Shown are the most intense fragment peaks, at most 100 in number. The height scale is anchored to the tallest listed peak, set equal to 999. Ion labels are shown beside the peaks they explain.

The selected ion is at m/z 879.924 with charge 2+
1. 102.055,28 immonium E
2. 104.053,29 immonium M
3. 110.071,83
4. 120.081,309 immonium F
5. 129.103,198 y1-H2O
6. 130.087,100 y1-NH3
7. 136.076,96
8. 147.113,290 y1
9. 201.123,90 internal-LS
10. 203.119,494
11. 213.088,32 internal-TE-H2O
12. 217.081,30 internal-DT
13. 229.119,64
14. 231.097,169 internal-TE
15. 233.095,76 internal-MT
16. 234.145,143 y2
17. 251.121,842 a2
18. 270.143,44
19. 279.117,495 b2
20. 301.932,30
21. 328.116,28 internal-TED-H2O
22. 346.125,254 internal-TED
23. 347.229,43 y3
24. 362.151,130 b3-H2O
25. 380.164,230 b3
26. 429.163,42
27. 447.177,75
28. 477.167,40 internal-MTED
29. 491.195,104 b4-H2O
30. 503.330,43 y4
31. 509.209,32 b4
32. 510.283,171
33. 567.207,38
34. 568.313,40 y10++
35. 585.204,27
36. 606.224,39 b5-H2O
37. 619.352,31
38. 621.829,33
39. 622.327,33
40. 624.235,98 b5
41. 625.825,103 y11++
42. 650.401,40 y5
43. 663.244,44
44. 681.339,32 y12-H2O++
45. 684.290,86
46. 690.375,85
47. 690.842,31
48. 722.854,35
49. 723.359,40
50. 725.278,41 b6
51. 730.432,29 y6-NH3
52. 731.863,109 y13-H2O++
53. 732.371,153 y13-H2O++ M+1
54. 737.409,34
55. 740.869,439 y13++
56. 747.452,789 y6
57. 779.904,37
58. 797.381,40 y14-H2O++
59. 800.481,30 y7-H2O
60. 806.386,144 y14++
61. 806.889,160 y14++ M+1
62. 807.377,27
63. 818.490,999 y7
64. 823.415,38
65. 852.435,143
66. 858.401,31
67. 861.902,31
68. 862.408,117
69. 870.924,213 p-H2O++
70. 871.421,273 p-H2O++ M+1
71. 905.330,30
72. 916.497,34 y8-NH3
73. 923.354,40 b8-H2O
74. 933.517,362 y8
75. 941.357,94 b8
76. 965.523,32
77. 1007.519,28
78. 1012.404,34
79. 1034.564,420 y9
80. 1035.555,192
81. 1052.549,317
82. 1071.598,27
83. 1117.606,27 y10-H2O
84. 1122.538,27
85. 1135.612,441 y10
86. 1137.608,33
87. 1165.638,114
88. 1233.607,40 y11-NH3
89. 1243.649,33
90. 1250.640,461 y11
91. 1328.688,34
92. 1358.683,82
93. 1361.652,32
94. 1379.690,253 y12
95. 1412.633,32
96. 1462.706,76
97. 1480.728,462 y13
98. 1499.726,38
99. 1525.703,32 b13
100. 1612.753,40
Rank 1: FMTEDTTDAPFRLSK (confidence 0.99)
PTMs: none
Formula: C77H119N19O26S
Monoisotopic mass: 1757.8294 Da
Matched intensity: 76%
Bonds covered: 14 of 14
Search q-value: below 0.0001
Source protein: Leukocyte elastase inhibitor A (Serpinb1a, Q9D154)
Observed mass: 1757.833 Da
Residues the ladder does not order: none

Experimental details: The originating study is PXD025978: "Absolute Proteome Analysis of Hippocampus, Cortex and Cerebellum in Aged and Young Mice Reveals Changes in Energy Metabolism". The material is from Mus musculus. Experimental condition: strain: C57BL/10J; extract: SDS lysate, MED FASP LysC and trypsin digest. Digestion was done with trypsin. Peptides were fragmented with HCD and the spectra were recorded on Q Exactive HF.